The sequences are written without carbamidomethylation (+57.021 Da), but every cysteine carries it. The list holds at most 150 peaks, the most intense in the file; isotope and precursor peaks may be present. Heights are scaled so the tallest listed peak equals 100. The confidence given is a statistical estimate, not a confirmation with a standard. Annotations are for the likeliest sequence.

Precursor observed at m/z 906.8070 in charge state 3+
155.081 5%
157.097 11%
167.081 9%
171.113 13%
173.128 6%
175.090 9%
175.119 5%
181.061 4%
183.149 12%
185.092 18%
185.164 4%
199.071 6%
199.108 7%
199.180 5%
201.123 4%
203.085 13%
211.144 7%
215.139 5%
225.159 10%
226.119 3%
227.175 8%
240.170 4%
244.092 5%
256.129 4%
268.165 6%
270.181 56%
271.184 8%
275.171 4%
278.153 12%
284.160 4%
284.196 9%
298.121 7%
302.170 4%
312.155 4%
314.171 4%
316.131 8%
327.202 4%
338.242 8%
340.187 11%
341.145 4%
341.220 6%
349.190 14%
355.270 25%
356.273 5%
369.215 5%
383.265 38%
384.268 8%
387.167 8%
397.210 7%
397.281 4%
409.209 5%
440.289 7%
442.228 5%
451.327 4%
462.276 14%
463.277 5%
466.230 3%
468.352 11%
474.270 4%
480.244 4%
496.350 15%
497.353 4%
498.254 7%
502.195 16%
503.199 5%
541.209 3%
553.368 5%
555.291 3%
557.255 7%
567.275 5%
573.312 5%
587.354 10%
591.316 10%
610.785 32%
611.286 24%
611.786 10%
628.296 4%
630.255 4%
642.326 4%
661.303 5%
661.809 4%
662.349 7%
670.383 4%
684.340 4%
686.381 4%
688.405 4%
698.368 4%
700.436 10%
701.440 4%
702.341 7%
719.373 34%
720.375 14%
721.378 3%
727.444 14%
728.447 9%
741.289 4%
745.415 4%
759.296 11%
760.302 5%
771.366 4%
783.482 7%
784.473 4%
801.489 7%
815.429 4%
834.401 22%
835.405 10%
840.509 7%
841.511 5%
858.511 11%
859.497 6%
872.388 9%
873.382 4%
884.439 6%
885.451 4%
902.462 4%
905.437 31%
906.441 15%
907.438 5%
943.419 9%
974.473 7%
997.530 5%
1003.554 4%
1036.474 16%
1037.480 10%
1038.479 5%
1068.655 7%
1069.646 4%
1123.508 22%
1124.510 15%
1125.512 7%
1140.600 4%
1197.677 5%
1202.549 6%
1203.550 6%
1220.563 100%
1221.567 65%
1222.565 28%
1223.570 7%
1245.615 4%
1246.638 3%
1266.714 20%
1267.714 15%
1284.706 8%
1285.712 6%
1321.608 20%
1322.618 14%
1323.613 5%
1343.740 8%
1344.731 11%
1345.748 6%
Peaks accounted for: 278.153 is y_2 +MK; 349.190 is y_3 +A; 462.276 is y_4 +L; 591.316 is y_5 +E; 662.349 is y_6 +A; 719.373 is y_7 +G; 834.401 is y_8 +D; 1036.474 is y_10 +MA; 1123.508 is y_11 +S; 1220.563 is y_12 +P; 610.785 is y_12^2; 1321.608 is y_13 +T; 661.303 is y_13^2; 171.113 is b_2 +IG; 270.181 is b_3 +V; 383.265 is b_4 +I; 496.350 is b_5 +L; 553.368 is b_6 +G; 700.436 is b_7 +F; 801.489 is b_8 +T; 858.511 is b_9 +G; 1068.655 is b_11 +PI; 1197.677 is b_12 +E; 1284.706 is b_13 +S; 573.312 is y_5-18; 702.341 is y_7-17; 1202.549 is y_12-18; 783.482 is b_8-18; 1266.714 is b_13-18; 355.270 is a_4; 468.352 is a_5; 155.081 is internal GP; 157.097 is internal GV; 167.081 is internal PS-18; 173.128 is internal SL-28; 175.090 is internal MA-28; 183.149 is internal PI-28; 185.092 is internal PS; 199.108 is internal TP; 199.180 is internal IL-28; 201.123 is internal SL; 203.085 is internal MA; 211.144 is internal PI; 215.139 is internal LT; 227.175 is internal IL; 244.092 is internal ADG; 256.129 is internal TGP; 268.165 is internal GPI; 284.160 is internal SLT-18; 284.196 is internal ILG; 298.121 is internal PSM-18; 302.170 is internal SLT; 314.171 is internal AEL; 316.131 is internal PSM; 340.187 is internal PIE; 369.215 is internal TGPI; 387.167 is internal PSMA; 397.210 is internal GPIE; 502.195 is internal PSMAD; 271.184 is b_3 13C; 356.273 is a_4 13C; 384.268 is b_4 13C; 463.277 is y_4 13C; 497.353 is b_5 13C; 503.199 is internal PSMAD 13C; 611.286 is y_12^2 13C; 611.786 is y_12^2 13C2; 661.809 is y_13^2 13C; 701.440 is b_7 13C; 720.375 is y_7 13C; 721.378 is y_7 13C2; 835.405 is y_8 13C; 1037.480 is y_10 13C; 1038.479 is y_10 13C2; 1124.510 is y_11 13C; 1125.512 is y_11 13C2; 1203.550 is y_12-18 13C; 1221.567 is y_12 13C; 1222.565 is y_12 13C2; 1223.570 is y_12 13C3; 1267.714 is b_13-18 13C; 1285.712 is b_13 13C; 1322.618 is y_13 13C; 1323.613 is y_13 13C2
Sequences that fit:
1) IGVILGFTGPIESLTPSMADGAELAMK, 0.99
Formula: C121H200N28O38S2
Error: -1.0 ppm
Bonds covered: 22 of 26
From protein: Branched-chain amino acid ABC transporter, periplasmic substrate-binding protein (SPO1939, Q5LS31)
Position in protein: 29-55
Organism: Ruegeria pomeroyi
Order not fixed by the main ion series: I1-G2, P10-I11, M18-A19, M26-K27

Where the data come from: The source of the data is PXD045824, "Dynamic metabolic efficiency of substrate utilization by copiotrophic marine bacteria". Species in the dataset: Alteromonas macleodii and Ruegeria pomeroyi DSS-3. Experimental condition: strain: DSS-3; material: cells; medium: acetate. The peptides result from digestion with trypsin. Instrument of acquisition: Orbitrap Fusion.